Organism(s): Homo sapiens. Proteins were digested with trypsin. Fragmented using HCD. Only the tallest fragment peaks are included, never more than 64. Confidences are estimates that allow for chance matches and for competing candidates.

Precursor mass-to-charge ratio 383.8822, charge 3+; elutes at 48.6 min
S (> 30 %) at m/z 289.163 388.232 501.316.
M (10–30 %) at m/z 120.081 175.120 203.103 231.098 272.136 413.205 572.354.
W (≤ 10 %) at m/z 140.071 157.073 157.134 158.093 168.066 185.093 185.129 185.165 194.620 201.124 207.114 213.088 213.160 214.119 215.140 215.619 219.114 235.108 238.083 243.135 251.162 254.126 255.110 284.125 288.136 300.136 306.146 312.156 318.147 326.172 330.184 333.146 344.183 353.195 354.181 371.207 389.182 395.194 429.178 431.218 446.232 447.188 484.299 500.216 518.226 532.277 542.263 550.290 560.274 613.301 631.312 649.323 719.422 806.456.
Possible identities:
  TELSFALVNR (prob. 99%)
Error: +5.0 ppm
Protein: Bis(5'-adenosyl)-triphosphatase (FHIT, P49789)
Taxon: Homo sapiens
Fragment matches: 120.081 [Imm-F]; 157.134 [int(AL-CO)]; 158.093 [y_1-NH3]; 175.120 [y_1]; 185.129 [int(AL)]; 185.165 [int(LV-CO)]; 194.620 [y_3^2]; 201.124 [int(LS)]; 203.103 [a_2]; 207.114 [int(SF-CO)]; 213.088 [b_2-H2O]; 213.160 [int(LV)]; 214.119 [int(VN)]; 215.140 [int(EL-CO)]; 219.114 [int(FA)]; 231.098 [b_2]; 235.108 [int(SF)]; 243.135 [int(EL)]; 251.162 [y_4^2]; 272.136 [y_2-NH3]; 288.136 [int(SFA-H2O)]; 289.163 [y_2]; 306.146 [int(SFA)]; 326.172 [b_3-H2O]; 344.183 [b_3]; 371.207 [y_3-NH3]; 388.232 [y_3]; 413.205 [b_4-H2O]; 431.218 [b_4]; 501.316 [y_4]; 560.274 [b_5-H2O]; 572.354 [y_5]; 631.312 [b_6-H2O]; 649.323 [b_6]; 719.422 [y_6]; 806.456 [y_7]